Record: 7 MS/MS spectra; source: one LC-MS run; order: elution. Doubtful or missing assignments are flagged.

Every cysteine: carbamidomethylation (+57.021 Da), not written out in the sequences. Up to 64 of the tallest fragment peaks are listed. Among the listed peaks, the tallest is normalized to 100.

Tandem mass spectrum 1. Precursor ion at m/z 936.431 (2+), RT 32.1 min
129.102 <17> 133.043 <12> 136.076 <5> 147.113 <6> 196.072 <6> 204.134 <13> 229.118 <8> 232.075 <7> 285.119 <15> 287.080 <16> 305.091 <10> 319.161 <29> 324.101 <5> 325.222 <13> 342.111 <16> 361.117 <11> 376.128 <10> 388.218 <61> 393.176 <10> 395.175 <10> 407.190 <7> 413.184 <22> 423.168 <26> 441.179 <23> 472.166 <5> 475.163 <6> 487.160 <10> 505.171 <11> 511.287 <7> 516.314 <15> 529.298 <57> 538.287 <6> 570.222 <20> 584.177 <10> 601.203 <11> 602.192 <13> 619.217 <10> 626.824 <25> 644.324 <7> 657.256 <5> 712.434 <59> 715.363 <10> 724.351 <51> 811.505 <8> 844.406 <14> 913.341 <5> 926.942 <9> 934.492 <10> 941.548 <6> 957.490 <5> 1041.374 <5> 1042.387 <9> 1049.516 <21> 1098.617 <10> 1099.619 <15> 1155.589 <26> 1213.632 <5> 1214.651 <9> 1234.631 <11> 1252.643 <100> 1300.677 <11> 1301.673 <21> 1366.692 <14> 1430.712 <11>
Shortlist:
#1 GSCAENPPTIEADPIN(+0.98)GK selected as M+1 (fairly high)
Annotation:
129.102  y1-H2O
133.043  imm. C(cam)
147.113  y1
204.134  y2
229.118  internal IN(+0.98)
232.075  internal CA
287.080  b3-H2O
305.091  b3
319.161  y3
361.117  internal CAE
376.128  b4
475.163  internal CAEN
487.160  b5-H2O
505.171  b5
529.298  y5
538.287  internal PPTIE
601.203  b6-H2O
602.192  b6-NH3
619.217  b6
626.824  y12^2
644.324  y6
715.363  y7
844.406  y8
957.490  y9
1155.589  y11
1234.631  y12-H2O
1252.643  y12
1366.692  y13

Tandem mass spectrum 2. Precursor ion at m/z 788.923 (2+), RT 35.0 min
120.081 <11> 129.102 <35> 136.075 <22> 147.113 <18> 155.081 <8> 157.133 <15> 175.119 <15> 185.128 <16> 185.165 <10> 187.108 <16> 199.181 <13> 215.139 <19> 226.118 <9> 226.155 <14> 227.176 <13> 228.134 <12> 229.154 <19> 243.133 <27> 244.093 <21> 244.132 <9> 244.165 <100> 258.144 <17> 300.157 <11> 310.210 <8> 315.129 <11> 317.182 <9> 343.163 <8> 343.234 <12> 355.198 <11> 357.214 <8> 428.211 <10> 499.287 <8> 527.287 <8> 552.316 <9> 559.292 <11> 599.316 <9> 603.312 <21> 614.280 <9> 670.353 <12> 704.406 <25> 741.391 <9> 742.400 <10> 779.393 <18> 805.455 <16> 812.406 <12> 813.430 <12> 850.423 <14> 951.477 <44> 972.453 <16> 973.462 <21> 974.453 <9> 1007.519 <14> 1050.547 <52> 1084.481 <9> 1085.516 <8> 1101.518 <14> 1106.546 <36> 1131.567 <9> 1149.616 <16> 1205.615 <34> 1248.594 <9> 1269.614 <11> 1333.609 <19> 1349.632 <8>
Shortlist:
#1 LADQVVTASGYVEPK (fairly high)
Annotation:
129.102  y1-H2O
136.075  imm. Y
147.113  y1
157.133  a2
185.128  b2
226.155  y2-H2O
244.165  y2
300.157  b3
315.129  internal ADQ
343.163  internal DQV
355.198  y3-H2O
428.211  b4
499.287  a5
527.287  b5
779.393  y7
850.423  y8
951.477  y9
1050.547  y10
1149.616  y11

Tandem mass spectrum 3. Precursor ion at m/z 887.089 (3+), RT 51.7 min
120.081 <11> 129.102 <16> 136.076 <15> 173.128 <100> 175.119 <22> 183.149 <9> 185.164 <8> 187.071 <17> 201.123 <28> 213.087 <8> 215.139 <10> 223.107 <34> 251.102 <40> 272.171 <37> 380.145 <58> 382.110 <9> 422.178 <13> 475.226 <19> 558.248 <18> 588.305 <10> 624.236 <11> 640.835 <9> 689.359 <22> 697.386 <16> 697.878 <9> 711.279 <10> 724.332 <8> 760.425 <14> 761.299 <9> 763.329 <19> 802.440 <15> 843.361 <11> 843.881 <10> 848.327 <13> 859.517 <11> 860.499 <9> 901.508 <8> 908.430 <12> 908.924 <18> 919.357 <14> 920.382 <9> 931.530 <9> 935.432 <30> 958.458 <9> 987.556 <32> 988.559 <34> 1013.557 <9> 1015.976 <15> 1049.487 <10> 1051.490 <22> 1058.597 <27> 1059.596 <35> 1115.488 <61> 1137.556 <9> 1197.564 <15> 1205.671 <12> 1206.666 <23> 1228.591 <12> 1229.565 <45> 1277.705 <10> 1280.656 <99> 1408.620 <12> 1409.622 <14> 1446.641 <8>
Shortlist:
#1 HTTPNCPIQLSPDFNPSGGANYNR selected as M+2 (very low)
Annotation:
120.081  imm. F
136.076  imm. Y
175.119  y1
711.279  b6
935.432  y9
1049.487  b9
1408.620  y13
1409.622  y13+i

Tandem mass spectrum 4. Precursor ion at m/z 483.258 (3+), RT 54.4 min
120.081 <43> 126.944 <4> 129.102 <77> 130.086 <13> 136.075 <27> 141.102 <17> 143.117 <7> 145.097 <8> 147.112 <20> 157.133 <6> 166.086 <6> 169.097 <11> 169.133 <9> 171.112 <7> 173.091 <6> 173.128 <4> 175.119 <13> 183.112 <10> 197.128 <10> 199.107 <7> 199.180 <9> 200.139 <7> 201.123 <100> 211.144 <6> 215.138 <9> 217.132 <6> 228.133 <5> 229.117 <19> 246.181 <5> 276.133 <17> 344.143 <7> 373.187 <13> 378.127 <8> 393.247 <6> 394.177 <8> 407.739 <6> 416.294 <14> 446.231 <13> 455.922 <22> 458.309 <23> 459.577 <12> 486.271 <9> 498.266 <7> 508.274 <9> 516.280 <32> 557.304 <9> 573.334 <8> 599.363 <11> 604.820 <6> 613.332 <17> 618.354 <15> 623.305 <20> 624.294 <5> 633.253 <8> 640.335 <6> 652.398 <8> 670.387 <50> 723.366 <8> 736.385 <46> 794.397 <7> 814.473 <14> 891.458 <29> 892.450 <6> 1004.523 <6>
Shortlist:
#1 APFQLPAEEW(+3.99)KK (fairly high)
Annotation:
120.081  imm. F
129.102  y1-H2O
130.086  y1-NH3
141.102  a2
147.112  y1
169.097  b2
446.231  y7^2
459.577  y11^3
557.304  b5
640.335  y10^2
723.366  y5
794.397  y6
891.458  y7
1004.523  y8

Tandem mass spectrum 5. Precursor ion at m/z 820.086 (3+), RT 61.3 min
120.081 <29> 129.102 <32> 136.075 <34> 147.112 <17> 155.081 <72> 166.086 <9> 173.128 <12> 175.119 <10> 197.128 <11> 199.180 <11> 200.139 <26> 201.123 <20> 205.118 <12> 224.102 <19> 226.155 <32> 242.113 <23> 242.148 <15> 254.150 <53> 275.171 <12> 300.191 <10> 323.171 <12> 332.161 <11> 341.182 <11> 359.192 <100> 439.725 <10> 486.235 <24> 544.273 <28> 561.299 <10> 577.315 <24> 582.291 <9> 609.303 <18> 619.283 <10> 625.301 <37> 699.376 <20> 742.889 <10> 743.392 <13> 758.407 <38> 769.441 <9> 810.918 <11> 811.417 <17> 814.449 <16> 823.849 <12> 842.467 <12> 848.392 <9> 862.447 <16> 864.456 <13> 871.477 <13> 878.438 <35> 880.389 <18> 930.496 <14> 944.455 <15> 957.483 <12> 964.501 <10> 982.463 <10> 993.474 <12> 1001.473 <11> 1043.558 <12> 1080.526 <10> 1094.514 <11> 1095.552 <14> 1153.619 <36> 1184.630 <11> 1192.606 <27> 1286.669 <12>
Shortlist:
#1 AKVMAVYDSVNAITDPGVPAYM(+15.99)K selected as M+2 (medium)
Annotation:
129.102  y1-H2O
136.075  imm. Y
147.112  y1
200.139  b2
439.725  b8^2
561.299  y5-CH4SO
625.301  y5
814.449  y8-CH4SO
878.438  b8
993.474  y9
1094.514  y10

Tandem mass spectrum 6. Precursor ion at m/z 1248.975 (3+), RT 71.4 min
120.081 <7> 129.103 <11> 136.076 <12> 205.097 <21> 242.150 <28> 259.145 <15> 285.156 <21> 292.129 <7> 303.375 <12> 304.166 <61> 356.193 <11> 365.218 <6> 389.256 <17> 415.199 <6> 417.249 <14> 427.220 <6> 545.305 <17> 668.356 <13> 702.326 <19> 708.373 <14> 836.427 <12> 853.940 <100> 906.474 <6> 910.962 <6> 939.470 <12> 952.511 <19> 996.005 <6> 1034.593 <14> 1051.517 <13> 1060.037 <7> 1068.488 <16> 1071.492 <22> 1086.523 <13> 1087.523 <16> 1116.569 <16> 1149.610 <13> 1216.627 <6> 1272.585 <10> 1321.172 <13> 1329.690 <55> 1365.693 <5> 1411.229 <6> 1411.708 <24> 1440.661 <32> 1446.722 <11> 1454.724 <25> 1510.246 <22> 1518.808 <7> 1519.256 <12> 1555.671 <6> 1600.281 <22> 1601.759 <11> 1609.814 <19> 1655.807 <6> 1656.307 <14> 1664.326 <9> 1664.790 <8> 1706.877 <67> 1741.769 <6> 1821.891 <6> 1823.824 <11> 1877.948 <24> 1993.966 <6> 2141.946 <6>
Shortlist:
#1 FGVIQYQSYPETVIQLGNPPFTDDKQLQATFAK selected as M+1 (high)
Annotation:
120.081  imm. F
129.103  y1-H2O
136.076  imm. Y
205.097  b2
242.150  internal IQ
285.156  internal LGN
292.129  internal QY
304.166  b3
365.218  y3
389.256  a4
417.249  b4
427.220  internal PETV
545.305  b5
668.356  internal PETVIQ
708.373  b6
836.427  b7
853.940  y15^2
910.962  y16^2
939.470  y17^2
996.005  y18^2
1034.593  y9
1051.517  y19-NH3^2
1060.037  y19^2
1086.523  b9
1087.523  b9+i
1116.569  y20^2
1149.610  y10
1216.627  y22^2
1321.172  y24-NH3^2
1329.690  y24^2
1365.693  y12
1411.229  y25^2
1454.724  y26^2
1510.246  y27-NH3^2
1600.281  y28^2
1609.814  y14
1655.807  y29-NH3^2
1656.307  y29-NH3^2+i
1664.326  y29^2
1706.877  y15
1877.948  y17

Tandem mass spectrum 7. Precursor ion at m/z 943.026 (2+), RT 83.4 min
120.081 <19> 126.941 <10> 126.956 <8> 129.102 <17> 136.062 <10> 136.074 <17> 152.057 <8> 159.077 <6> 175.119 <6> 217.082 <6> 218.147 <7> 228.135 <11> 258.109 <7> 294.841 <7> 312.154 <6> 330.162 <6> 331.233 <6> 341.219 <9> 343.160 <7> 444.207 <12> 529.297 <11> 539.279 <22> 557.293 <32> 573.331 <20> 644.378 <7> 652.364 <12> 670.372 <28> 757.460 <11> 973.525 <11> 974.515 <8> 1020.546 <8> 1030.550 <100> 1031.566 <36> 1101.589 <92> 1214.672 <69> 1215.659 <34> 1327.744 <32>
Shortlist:
#1 DTLGGLLLAGTDLANQLAK selected as M+1 (high)
Annotation:
129.102  y1-H2O
159.077  internal GT
217.082  b2
218.147  y2
228.135  internal LGG
312.154  b3-H2O
330.162  b3
331.233  y3
341.219  internal LGGL
444.207  b5
529.297  a6
539.279  b6-H2O
557.293  b6
573.331  y5
644.378  y6
652.364  b7-H2O
670.372  b7
757.460  y7
973.525  y9
1030.550  y10
1101.589  y11
1214.672  y12
1327.744  y13

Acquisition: Proteolytic enzyme: trypsin. Frag. method: HCD.